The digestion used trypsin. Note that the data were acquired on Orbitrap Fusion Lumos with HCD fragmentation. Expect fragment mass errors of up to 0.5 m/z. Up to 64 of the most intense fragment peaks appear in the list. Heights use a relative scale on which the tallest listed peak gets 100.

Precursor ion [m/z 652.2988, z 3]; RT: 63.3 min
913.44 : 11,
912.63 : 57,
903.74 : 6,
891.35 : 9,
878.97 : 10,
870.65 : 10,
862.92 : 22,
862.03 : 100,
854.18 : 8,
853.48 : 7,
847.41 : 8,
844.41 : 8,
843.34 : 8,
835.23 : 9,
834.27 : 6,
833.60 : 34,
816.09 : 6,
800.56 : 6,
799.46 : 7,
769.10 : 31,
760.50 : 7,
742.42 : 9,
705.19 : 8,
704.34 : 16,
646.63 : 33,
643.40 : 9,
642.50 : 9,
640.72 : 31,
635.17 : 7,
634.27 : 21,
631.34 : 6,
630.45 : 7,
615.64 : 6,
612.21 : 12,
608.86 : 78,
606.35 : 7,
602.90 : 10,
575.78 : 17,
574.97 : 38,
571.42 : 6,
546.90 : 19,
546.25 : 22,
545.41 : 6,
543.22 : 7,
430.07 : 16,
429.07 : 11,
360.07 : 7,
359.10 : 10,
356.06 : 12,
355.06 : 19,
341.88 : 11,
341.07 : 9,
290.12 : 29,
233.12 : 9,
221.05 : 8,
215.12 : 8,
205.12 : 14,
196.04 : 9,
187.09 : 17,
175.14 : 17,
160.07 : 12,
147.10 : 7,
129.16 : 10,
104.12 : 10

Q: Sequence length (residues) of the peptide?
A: 16 amino acid residues.

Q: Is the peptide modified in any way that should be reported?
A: No, none to report.

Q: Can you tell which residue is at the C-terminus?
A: Residue: arginine (R).

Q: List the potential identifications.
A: MTGEEKEFEAIERDDR
Reliability: 0.99
Next best: none

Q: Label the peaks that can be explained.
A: 862.03 -> y14++, 608.86 -> y15+++, 912.63 -> y15++, 574.97 -> y14+++, 833.60 -> y13++ or b14++, 646.63 -> parent-H2O+++, 640.72 -> y10++, 769.10 -> y12++, 290.12 -> y2+ or b3+, 175.14 -> y1+, 704.34 -> y11++, 205.12 -> a2+, 104.12 -> immonium M, 233.12 -> b2+, 891.35 -> b15++, 215.12 -> b2-H2O+, 543.22 -> y4-H2O+